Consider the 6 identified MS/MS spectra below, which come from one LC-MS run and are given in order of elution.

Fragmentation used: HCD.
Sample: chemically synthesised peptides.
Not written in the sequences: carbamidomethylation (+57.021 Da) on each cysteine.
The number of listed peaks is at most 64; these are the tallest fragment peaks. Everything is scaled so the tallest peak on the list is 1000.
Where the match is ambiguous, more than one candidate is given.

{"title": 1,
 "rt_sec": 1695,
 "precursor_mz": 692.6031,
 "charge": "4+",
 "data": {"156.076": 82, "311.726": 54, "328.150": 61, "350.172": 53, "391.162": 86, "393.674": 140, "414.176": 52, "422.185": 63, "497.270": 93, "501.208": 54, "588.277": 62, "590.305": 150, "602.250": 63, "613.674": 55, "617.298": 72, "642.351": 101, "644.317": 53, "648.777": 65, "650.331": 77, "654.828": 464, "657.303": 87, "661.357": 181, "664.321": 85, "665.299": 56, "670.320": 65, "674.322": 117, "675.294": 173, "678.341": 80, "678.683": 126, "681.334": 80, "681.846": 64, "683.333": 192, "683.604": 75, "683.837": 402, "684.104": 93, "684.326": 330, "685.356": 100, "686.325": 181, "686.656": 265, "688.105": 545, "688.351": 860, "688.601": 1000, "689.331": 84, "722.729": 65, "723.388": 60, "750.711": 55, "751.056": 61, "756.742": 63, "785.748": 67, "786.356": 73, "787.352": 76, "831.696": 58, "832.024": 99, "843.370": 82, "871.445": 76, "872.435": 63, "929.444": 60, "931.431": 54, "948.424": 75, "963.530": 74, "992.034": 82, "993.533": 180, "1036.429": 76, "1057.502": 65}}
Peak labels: 156.08 y1 | 393.67 y8^2+ | 414.18 y4 | 422.19 y9^2+ | 501.21 y5 | 602.25 y6 | 642.35 b17^3+ | 661.36 b18^3+ | 688.11 parent-18^4+ | 688.35 parent-17^4+ | 688.60 parent-17^4+ iso1 | 722.73 b20^3+ | 750.71 y21^3+ | 843.37 y9 | 871.45 b25^3+
Proposed peptides:
* IGSFLKPRPHNIKDSFSGPSTSGSNH [0.90]

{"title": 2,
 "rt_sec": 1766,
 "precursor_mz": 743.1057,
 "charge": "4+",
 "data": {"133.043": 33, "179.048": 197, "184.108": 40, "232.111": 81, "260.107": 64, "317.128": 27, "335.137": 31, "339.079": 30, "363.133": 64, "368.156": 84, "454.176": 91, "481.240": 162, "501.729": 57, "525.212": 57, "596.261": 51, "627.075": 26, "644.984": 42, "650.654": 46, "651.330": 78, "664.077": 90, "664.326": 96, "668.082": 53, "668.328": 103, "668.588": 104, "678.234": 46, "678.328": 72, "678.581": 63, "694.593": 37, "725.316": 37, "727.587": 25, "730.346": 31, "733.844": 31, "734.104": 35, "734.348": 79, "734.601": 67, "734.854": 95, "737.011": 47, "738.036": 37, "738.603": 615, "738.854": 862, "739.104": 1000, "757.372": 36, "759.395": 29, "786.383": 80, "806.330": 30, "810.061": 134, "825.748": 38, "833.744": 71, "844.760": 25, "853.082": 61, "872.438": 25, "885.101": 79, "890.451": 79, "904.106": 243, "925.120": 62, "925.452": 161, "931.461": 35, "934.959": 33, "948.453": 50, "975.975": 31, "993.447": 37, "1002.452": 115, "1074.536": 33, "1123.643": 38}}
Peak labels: 133.04 imm(C(cam)) | 179.05 y1 | 232.11 a2 | 260.11 b2 | 317.13 b3 | 339.08 y2 | 454.18 b5-17 | 501.73 y10^2+ | 525.21 b6-17 | 664.08 y27^4+ | 664.33 y27^4+ iso1 | 678.23 y7 | 678.33 y28^4+ | 678.58 y28^4+ iso1 | 738.60 parent-18^4+ | 738.85 parent-17^4+ | 739.10 parent-17^4+ iso1 | 757.37 y22^3+ | 786.38 y23^3+ | 806.33 y8 | 810.06 y24^3+ | 833.74 y25^3+ | 885.10 y27^3+ | 890.45 b18^2+ | 904.11 y28^3+ | 925.45 b19-17^2+ | 975.98 b20-17^2+ | 1002.45 y10
Proposed peptides:
* QMGPGAASGGERPNLKIDSTPVKPAGGGCC [0.90]

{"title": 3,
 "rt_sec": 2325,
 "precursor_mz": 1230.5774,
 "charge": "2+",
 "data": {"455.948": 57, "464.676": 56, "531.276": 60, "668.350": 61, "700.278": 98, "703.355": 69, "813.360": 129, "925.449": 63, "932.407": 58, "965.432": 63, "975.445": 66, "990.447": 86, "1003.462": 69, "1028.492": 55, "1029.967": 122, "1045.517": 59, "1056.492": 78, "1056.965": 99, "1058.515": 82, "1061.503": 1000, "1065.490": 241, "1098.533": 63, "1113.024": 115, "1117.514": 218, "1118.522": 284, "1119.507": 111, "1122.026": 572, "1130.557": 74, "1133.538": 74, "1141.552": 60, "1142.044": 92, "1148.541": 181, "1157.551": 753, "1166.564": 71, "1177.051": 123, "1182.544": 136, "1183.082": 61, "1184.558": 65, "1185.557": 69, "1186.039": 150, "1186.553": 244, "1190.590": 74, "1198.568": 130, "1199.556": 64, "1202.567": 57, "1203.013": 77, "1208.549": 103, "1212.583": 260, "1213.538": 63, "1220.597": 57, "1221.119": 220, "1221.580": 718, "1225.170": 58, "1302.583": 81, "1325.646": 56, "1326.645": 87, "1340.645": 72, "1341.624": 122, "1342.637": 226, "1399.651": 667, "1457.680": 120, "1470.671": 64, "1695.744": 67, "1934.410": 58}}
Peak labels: 531.28 y6 | 703.36 b6 | 965.43 b19^2+ | 1003.46 y11 | 1029.97 b20^2+ | 1056.49 b21-18^2+ | 1056.97 b21-17^2+ | 1061.50 b10 | 1065.49 b21^2+ | 1113.02 b22-18^2+ | 1122.03 b22^2+ | 1141.55 b11-17 | 1148.54 b23-18^2+ | 1157.55 b23^2+ | 1177.05 b24-18^2+ | 1186.04 b24^2+ | 1186.55 y24-17^2+ | 1221.58 parent-18^2+ | 1302.58 y14 | 1326.65 b13 | 1399.65 y15 | 1457.68 b14 | 1470.67 y16
Proposed peptides:
* ATTRCLEGTAPPAMAQSDAEALAGA [0.99]

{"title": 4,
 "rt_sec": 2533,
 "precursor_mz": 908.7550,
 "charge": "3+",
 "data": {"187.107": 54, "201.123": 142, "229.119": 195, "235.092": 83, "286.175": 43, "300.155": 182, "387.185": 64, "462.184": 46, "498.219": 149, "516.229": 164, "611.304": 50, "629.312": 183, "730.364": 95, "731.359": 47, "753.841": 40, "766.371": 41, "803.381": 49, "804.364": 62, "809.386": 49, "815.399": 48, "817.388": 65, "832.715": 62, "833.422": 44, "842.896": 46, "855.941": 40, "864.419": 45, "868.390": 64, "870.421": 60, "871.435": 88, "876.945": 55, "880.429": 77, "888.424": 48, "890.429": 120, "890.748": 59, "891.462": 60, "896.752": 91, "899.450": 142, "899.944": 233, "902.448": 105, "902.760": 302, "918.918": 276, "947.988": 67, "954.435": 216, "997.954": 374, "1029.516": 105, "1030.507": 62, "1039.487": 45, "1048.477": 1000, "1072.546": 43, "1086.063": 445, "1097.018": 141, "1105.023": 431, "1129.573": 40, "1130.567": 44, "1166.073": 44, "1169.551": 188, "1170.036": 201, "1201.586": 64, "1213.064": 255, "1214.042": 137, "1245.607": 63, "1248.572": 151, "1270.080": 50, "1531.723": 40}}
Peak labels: 187.11 y2 | 201.12 a2 | 229.12 b2 | 300.16 b3 | 387.19 b4 | 498.22 b5-18 | 516.23 b5 | 611.30 b6-18 | 629.31 b6 | 730.36 b7 | 753.84 y15^2+ | 804.36 y16^2+ | 817.39 b8 | 832.72 y25^3+ | 868.39 y17^2+ | 870.42 b9-18 | 888.42 b9 | 902.76 parent-18^3+ | 918.92 y18^2+ | 954.44 y19^2+ | 997.95 y20^2+ | 1048.48 y21^2+ | 1105.02 y22^2+ | 1169.55 y23^2+ | 1213.06 y24^2+ | 1248.57 y25^2+
Proposed peptides:
* DLASEITSATQTSSLCSSGRGHAGYPA [0.90]

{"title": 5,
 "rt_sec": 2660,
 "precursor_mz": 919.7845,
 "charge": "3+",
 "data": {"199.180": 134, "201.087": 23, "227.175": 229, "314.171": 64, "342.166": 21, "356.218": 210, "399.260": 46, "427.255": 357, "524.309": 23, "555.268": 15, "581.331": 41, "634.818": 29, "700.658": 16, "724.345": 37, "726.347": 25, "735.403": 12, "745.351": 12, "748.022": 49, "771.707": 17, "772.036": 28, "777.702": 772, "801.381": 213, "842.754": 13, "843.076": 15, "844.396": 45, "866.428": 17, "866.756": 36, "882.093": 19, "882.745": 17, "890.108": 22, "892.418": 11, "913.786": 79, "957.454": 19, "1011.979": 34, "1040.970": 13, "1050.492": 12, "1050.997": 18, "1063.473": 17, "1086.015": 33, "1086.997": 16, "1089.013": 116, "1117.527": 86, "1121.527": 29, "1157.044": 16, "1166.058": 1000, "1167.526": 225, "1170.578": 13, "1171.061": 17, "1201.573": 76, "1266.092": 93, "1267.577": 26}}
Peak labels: 199.18 a2 | 201.09 int(EA) | 227.18 b2 | 314.17 int(LEA) | 356.22 b3 | 399.26 a4 | 427.26 b4 | 524.31 b5 | 555.27 y5 | 581.33 b6 | 634.82 y12^2+ | 735.40 b8 | 801.38 y25^3+ | 844.40 y26^3+ | 882.09 y27^3+ | 892.42 y17^2+ | 913.79 parent-18^3+ | 1011.98 y20^2+ | 1089.01 y22^2+ | 1117.53 y23^2+ | 1157.04 y24-18^2+ | 1166.06 y24^2+ | 1170.58 b24^2+ | 1201.57 y25^2+ | 1266.09 y26^2+
Proposed peptides:
* LLEAPGPGPAAAEAEDARGWTAAHWAAA [0.90]

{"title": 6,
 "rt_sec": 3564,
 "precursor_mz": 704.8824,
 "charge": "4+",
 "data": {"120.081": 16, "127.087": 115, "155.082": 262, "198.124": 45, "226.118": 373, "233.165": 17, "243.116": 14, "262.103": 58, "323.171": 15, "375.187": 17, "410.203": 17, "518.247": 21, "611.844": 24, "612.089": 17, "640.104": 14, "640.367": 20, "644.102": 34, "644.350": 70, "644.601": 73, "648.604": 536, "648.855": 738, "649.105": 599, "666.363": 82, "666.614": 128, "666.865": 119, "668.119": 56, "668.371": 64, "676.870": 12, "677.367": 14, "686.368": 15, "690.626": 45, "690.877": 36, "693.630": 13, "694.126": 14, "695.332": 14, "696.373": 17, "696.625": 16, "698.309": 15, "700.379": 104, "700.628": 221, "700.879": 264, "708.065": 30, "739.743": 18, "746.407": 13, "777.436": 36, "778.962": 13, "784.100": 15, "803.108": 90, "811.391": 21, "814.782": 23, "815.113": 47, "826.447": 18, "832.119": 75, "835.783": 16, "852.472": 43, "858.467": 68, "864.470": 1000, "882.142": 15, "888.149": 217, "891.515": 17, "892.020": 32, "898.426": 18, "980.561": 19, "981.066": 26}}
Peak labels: 127.09 a2 | 155.08 b2 | 198.12 a3 | 226.12 b3 | 262.10 y2 | 323.17 b4 | 375.19 y3 | 410.20 b5 | 518.25 y9^2+ | 640.37 b18^3+ | 648.60 y23^4+ | 648.86 y23^4+ iso1 | 649.11 y23^4+ iso2 | 666.36 y24^4+ | 666.61 y24^4+ iso1 | 666.87 y24^4+ iso2 | 690.63 y25^4+ | 690.88 y25^4+ iso1 | 695.33 b8 | 698.31 y6 | 700.38 parent-18^4+ | 700.63 parent-17^4+ | 700.88 parent-17^4+ iso1 | 708.07 y18^3+ | 746.41 y19^3+ | 784.10 y20^3+ | 803.11 y21^3+ | 811.39 y7 | 814.78 b23^3+ | 815.11 b23^3+ iso1 | 832.12 y22^3+ | 852.47 b24^3+ | 864.47 y23^3+ | 888.15 y24^3+ | 891.52 b17^2+ | 892.02 b17^2+ iso1 | 898.43 y8
Proposed peptides:
* GPAPSGLDLLHRLLLLDHSLADHLNE [0.99]